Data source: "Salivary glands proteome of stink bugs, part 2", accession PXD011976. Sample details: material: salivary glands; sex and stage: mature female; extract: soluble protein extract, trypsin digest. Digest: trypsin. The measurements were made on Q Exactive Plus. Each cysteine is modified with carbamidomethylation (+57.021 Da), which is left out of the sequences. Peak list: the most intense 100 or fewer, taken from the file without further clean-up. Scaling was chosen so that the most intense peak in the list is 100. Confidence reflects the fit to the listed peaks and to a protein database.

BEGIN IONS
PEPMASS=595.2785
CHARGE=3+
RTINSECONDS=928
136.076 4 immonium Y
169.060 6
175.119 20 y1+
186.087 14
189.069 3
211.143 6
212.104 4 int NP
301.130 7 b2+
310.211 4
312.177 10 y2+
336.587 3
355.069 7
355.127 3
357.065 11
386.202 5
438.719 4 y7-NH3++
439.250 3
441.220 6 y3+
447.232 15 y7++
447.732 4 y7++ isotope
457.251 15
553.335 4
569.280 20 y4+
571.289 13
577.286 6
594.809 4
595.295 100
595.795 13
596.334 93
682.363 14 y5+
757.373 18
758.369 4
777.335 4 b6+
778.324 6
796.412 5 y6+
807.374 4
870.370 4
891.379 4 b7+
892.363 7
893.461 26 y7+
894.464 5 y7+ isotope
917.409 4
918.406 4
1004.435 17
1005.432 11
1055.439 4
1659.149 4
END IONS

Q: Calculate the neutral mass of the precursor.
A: In daltons, 1782.814, from (m/z − 1.00728) × 3.

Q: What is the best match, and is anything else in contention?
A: HYQYGQNPNIQEHR (confidence 0.99)
Likely interfering peptide: GQSCWNGPQR (2+), giving b2+ 186.087, y4+ 457.251, y6+ 757.373, y7+ 917.409, y8+ 1004.435